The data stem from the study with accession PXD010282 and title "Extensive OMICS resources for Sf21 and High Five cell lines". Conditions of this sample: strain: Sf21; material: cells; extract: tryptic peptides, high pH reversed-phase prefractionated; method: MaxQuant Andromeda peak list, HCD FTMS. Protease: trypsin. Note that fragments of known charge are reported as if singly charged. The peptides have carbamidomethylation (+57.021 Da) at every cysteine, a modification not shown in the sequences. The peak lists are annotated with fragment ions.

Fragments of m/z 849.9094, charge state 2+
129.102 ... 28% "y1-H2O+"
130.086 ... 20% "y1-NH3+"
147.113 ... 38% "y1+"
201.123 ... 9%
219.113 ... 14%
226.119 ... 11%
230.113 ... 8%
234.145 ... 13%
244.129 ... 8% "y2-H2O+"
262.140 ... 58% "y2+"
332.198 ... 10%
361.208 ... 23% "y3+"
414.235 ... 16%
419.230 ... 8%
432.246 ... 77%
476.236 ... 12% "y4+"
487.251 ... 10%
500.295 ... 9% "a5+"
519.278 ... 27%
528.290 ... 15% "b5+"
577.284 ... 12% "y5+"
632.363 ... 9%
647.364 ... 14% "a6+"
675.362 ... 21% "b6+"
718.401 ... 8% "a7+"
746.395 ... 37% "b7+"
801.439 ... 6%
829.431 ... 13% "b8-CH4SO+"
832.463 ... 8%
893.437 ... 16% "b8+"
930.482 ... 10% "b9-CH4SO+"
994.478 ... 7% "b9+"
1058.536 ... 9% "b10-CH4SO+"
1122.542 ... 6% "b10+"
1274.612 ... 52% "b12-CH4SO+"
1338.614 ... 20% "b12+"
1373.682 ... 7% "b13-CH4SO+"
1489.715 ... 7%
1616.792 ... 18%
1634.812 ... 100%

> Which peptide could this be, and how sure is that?
  RGTNVFAM(ox)TQTDVDK (0.99)

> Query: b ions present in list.
b5, b6, b7, b8, b9, b10 and b12.

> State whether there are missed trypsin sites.
1, after R1.

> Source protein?
Eukaryotic translation initiation factor 2A (LOC118262666, A0A9R0CV15, Spodoptera frugiperda), residues 227 to 241; number of other genes with the same peptide: 2.